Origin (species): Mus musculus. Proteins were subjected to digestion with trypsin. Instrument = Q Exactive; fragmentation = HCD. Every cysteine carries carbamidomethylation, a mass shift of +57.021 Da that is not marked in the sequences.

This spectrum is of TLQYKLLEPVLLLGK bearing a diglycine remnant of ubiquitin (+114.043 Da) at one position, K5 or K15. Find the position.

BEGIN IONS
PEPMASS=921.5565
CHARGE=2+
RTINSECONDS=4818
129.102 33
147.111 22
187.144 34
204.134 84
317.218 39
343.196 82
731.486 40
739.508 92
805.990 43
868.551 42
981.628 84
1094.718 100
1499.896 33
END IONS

The ion evidence from y2 at 204.134, y7 at 739.508 and y10 at 1094.718 matches a modified K5 and not a modification on K15. The position is K5, as in TLQYK(gg)LLEPVLLLGK.

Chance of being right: 99%
Explained peaks: {"y1": 147.11, "y2": 204.13, "y3": 317.22, "y7": 739.51, "y8": 868.55, "y9": 981.63, "y10": 1094.72, "y12": 1499.90, "b3": 343.20, "y1-H2O": 129.10, "y13-NH3 2+": 805.99, "a2": 187.14}